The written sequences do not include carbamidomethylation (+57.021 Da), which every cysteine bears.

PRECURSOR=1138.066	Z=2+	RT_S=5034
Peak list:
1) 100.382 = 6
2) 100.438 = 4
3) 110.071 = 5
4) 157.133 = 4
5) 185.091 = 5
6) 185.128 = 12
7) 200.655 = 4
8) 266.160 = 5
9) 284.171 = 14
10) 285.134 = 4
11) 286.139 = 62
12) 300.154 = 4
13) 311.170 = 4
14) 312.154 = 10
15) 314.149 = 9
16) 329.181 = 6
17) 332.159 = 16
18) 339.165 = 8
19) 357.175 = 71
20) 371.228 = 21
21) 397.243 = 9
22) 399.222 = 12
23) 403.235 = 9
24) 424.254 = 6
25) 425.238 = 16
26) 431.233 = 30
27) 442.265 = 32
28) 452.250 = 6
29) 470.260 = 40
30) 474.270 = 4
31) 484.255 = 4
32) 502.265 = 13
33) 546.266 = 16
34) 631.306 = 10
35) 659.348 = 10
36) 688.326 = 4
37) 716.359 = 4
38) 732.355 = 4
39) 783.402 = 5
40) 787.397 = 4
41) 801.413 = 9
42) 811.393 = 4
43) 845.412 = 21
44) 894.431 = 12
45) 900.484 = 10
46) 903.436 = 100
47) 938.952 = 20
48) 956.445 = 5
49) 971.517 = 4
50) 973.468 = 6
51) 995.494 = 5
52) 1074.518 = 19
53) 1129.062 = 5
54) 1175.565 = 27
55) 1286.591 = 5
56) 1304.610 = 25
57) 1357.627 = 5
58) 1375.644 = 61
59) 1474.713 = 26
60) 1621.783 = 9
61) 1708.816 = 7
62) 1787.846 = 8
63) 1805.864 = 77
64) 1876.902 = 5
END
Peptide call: LGDLAPSFVAETTQGEIDFHK
Probability: 0.99
Modifications: none
Chemical formula: C102H155N25O34
Intensity explained: 87%
Cleavages seen: 15 of 20
Taxon: Marchantia polymorpha
Precursor neutral mass: 2274.117 Da
Assignments: y2 at 284.171, y4 at 546.266, y5 at 659.348, y7 at 845.412, y8 at 973.468, y9 at 1074.518, y10 at 1175.565, y11 at 1304.610, y12 at 1375.644, y12^2+ at 688.326, y13 at 1474.713, y14 at 1621.783, y14^2+ at 811.393, y15 at 1708.816, y16 at 1805.864, y16^2+ at 903.436, y17 at 1876.902, y17^2+ at 938.952, y18^2+ at 995.494, b3 at 286.139, b4 at 399.222, b5 at 470.260, b8 at 801.413, b9 at 900.484, b10 at 971.517, y2-H2O at 266.160, y8-NH3 at 956.445, y11-H2O at 1286.591, y12-H2O at 1357.627, y16-H2O at 1787.846, y16-H2O^2+ at 894.431, b5-H2O at 452.250, b8-H2O at 783.402, a4 at 371.228, a5 at 442.265, precursor-H2O^2+ at 1129.062, int LA-CO at 157.133, int PS at 185.091, int LA at 185.128, int FH at 285.134, int DLA at 300.154, int PSF-H2O at 314.149, int PSF at 332.159, int GDLA at 357.175, int PSFVA at 502.265, int PSFVAE at 631.306, imm. H at 110.071

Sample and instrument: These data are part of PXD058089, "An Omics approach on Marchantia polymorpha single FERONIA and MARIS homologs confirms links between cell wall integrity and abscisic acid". The sample analysed here came from Marchantia polymorpha. The sample: run type: fraction series; material: thallus with rhizoids; pooled conditions: Tak-1, Tak-2, Mpfer-1, Mpmri-1; extract: strong cation exchange fractionation; fraction: SCX fraction 8. Digestion protease: trypsin. For these measurements the instrument was Q Exactive Plus and fragmentation was done by HCD.